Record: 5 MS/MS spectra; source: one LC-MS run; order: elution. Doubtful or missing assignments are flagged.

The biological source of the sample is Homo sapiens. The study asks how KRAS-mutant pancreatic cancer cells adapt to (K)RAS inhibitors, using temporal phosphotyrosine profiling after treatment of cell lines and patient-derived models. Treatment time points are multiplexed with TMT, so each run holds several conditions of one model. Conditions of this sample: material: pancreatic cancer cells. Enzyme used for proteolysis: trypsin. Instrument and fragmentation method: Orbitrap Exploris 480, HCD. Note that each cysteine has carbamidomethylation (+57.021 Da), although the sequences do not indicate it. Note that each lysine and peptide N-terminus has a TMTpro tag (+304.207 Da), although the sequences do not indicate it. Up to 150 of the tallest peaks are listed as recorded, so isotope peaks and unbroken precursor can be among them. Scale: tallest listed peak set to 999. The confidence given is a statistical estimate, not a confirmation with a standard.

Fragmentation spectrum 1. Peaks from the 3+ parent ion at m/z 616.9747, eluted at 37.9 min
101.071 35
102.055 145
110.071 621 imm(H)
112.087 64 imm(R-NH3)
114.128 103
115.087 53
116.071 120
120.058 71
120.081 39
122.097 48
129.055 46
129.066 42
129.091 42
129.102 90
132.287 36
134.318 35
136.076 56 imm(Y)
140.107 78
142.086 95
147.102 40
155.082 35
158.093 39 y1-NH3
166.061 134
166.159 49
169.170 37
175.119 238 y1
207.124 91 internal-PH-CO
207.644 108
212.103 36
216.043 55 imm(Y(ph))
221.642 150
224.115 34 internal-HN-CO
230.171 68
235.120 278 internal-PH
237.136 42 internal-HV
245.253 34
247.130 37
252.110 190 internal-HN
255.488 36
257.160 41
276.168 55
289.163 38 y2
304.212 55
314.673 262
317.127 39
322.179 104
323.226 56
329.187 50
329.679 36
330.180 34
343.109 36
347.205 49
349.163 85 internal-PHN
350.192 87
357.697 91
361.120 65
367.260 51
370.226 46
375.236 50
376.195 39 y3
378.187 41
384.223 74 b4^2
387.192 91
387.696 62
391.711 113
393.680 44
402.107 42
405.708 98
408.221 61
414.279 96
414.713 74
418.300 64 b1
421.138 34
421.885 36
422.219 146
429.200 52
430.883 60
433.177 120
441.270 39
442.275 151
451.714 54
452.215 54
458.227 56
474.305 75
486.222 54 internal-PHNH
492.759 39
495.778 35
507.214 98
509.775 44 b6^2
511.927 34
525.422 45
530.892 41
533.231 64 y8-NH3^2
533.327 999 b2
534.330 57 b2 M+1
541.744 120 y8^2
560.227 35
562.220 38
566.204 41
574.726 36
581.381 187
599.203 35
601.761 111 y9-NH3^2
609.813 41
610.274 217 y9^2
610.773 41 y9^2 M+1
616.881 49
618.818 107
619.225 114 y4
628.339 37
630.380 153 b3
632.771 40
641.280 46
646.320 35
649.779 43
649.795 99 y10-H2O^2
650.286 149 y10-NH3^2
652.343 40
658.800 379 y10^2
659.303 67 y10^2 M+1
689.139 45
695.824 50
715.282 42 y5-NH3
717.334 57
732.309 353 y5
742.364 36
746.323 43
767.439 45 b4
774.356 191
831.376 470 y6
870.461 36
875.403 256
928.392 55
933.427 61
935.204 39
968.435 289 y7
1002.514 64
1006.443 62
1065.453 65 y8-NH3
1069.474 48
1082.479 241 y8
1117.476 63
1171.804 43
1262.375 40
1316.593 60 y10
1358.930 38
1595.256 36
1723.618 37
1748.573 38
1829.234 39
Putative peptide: LDPHNHVLY(+79.97)SNR - 0.99
Chemical formula: C72[13C]7H123N22[15N]2O25P
Species: Homo sapiens

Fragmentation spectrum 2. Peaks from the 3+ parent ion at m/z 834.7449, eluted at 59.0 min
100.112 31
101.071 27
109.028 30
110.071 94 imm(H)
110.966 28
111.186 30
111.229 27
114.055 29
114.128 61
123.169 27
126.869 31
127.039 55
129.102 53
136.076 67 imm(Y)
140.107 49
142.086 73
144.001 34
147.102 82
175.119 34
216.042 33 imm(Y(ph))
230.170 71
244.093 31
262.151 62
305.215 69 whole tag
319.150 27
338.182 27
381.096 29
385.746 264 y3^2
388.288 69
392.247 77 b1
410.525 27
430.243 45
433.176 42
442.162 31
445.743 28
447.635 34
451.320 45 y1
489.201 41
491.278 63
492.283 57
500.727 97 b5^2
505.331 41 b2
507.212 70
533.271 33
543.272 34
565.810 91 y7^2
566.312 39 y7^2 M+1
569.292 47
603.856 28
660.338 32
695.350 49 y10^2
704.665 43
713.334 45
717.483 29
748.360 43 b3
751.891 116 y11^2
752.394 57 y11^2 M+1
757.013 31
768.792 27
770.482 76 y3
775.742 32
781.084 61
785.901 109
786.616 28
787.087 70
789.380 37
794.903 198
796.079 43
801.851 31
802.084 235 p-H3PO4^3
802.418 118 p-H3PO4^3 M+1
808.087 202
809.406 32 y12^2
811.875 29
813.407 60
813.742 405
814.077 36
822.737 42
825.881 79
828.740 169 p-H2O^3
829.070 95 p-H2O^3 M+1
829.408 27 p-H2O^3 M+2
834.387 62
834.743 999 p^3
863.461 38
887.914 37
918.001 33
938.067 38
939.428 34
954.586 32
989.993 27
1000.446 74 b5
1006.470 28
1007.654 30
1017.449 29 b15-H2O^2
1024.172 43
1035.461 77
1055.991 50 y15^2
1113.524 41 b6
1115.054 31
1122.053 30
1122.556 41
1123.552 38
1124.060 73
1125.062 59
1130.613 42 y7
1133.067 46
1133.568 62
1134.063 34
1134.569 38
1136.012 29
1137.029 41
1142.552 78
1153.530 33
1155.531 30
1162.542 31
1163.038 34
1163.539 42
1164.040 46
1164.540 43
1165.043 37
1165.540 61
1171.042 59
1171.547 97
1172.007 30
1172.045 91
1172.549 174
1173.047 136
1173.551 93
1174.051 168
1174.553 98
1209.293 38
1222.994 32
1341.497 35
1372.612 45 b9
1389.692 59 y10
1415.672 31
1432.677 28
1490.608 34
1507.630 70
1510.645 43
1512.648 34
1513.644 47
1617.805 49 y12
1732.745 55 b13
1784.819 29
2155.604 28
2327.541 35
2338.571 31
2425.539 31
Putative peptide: SLY(+79.97)HDISGDTSGDYRK - 0.99
Chemical formula: C93[13C]14H167N24[15N]4O38P
Species: Homo sapiens

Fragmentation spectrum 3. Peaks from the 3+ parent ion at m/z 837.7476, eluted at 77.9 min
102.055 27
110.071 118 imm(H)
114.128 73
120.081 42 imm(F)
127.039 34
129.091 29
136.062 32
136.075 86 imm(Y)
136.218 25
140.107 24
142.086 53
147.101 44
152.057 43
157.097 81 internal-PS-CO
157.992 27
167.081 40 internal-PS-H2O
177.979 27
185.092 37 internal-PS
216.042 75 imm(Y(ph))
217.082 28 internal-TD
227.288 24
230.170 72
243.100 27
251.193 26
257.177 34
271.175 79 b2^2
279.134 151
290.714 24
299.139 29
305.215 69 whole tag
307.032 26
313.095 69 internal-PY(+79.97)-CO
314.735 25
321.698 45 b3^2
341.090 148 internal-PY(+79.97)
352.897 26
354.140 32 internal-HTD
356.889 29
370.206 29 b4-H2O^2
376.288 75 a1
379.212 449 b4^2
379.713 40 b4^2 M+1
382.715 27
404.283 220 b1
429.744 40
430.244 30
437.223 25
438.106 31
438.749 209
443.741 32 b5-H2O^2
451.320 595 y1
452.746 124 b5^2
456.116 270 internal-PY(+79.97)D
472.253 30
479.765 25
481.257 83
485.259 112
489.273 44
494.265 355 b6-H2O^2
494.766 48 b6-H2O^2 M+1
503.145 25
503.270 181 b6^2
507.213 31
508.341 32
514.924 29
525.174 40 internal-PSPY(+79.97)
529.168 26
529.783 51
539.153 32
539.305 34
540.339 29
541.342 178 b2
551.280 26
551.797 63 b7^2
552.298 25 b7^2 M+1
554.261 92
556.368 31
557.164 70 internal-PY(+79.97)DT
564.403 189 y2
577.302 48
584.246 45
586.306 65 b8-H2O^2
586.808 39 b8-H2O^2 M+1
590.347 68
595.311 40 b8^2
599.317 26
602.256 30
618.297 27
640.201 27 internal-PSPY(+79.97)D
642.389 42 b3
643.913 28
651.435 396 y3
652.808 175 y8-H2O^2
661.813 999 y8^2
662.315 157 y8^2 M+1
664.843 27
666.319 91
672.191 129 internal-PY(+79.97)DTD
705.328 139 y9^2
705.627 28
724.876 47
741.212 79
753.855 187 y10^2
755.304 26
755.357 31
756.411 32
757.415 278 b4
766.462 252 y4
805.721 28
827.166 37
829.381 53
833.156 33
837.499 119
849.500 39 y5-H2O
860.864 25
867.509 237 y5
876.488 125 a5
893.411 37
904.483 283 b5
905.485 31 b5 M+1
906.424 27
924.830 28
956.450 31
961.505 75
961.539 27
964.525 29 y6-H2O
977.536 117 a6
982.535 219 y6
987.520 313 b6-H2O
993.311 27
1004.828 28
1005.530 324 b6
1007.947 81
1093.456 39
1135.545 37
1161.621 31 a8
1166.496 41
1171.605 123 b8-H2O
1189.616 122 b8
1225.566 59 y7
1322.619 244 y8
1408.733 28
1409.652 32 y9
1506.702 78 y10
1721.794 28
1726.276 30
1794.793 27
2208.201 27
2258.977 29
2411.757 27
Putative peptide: VHTDFTPSPY(+79.97)DTDSLK - 0.99
Chemical formula: C97[13C]14H170N21[15N]4O38P

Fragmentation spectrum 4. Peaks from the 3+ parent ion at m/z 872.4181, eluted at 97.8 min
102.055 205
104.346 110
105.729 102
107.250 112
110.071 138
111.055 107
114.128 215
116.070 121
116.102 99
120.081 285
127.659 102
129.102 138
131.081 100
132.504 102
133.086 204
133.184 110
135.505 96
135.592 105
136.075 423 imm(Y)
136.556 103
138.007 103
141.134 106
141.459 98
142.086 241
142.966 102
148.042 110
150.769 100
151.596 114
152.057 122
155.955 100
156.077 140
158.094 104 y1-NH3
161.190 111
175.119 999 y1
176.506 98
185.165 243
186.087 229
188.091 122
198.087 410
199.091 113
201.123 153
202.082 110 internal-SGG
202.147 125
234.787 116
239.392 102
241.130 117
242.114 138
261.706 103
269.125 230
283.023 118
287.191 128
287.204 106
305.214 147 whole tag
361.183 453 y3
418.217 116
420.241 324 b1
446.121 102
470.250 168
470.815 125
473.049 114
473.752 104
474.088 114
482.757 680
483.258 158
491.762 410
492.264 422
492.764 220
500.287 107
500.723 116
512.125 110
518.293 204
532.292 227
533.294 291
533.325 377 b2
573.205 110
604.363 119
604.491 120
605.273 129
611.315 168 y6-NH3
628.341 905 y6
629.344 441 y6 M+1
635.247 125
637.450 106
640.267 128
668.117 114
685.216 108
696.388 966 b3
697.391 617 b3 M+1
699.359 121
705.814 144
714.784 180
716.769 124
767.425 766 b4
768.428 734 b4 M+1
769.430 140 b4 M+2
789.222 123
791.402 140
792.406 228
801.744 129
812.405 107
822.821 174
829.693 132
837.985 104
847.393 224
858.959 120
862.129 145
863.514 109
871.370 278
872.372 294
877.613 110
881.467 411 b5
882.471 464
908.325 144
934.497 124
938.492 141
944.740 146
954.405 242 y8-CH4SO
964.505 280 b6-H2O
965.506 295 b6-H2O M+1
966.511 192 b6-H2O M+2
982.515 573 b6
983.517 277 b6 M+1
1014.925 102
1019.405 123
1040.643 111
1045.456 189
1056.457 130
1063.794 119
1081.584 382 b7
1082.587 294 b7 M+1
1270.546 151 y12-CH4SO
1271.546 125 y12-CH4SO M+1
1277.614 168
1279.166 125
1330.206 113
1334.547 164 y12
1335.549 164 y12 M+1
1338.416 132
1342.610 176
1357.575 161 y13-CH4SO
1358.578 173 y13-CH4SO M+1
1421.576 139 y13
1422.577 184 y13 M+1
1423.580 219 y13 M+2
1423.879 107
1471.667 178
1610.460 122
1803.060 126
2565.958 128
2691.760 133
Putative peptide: DLYANTVLSGGTTM(+15.99)Y(+79.97)PGIADR - 0.75 or DLYANTVLSGGT(+79.97)TM(+15.99)YPGIADR - 0.10 or DLYANTVLSGGTT(+79.97)M(+15.99)YPGIADR - 0.10

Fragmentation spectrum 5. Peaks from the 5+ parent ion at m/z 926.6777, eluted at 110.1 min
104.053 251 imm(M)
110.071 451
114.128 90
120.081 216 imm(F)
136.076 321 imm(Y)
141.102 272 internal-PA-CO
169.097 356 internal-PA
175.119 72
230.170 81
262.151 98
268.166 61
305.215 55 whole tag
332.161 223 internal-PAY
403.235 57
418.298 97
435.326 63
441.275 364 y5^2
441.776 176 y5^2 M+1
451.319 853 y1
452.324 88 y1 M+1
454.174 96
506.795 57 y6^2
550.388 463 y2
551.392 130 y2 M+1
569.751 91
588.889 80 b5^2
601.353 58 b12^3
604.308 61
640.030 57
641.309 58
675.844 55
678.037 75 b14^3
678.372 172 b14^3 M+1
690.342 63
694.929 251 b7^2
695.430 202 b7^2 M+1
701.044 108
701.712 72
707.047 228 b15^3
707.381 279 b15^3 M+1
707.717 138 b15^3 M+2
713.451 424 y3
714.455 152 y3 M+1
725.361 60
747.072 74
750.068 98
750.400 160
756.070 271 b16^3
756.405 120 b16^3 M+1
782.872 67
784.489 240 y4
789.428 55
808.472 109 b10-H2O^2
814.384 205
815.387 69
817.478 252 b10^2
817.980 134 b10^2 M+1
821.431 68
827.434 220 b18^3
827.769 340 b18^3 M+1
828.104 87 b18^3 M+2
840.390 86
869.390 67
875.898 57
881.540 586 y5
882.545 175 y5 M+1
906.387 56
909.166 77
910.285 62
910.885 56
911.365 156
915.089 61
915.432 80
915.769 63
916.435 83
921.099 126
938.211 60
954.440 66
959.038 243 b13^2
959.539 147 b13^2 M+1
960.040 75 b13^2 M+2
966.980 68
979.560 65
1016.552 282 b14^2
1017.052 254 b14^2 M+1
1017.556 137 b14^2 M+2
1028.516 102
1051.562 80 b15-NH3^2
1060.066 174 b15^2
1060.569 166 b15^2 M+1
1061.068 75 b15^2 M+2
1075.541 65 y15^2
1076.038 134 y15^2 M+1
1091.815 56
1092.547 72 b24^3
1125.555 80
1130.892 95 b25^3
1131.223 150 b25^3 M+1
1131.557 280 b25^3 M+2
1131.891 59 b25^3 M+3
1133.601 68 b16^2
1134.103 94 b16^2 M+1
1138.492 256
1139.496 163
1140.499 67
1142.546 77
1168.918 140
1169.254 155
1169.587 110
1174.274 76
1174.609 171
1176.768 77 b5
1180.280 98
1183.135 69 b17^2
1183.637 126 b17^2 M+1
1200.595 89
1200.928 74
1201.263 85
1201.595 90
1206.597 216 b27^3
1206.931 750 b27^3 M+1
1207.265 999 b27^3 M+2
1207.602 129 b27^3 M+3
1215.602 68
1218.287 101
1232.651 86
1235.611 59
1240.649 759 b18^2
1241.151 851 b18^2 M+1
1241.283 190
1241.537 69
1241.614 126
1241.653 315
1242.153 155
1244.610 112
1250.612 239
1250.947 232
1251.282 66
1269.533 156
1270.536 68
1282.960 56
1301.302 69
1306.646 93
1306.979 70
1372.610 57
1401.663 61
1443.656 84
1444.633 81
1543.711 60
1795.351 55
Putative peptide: RKPSVPDSASPADDSFVDPGERLY(+79.97)DLNMPAYVK - 0.99
Chemical formula: C184[13C]21H322N45[15N]6O65PS
Species: Homo sapiens